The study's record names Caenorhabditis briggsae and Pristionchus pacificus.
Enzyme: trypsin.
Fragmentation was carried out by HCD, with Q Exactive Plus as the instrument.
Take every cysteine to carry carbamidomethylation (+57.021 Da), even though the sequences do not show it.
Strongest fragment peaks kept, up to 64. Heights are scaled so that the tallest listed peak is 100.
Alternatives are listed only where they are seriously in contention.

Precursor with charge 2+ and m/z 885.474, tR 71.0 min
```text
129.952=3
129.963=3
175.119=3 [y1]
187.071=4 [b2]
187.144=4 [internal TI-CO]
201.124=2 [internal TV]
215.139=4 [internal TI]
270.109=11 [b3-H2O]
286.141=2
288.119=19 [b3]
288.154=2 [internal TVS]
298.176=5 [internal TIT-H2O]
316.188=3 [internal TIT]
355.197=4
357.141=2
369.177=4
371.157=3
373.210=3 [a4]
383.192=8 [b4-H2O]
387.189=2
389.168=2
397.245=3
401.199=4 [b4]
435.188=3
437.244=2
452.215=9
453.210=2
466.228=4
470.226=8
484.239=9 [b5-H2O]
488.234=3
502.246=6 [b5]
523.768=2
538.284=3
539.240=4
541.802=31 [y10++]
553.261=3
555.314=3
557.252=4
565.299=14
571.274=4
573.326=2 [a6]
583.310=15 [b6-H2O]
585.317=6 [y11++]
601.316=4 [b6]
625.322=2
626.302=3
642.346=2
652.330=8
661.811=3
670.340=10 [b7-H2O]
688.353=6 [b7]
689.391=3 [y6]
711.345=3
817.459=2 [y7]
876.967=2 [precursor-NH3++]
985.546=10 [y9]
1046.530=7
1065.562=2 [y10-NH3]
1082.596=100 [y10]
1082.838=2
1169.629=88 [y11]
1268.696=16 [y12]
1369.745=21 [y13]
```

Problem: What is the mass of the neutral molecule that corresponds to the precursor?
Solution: With 1.00728 as the proton mass, (m/z − 1.00728) × 2 = 1768.933 Da.

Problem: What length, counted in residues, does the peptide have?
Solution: 17 residues in total.

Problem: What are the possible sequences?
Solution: GETITVSPPAQTNSLVR (99%)

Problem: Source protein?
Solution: Cle-1 (WBGene00096046, A0A2A6CIR4, Pristionchus pacificus), residues 524 to 540.

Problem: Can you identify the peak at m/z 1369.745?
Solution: For m/z 1369.745, the assignment is y13: the last 13 residues (TVSPPAQTNSLVR), charge 1+.

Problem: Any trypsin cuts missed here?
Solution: None.

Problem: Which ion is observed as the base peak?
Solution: The signal at m/z 1082.596 is annotated y10: the last 10 residues (PPAQTNSLVR), charge 1+.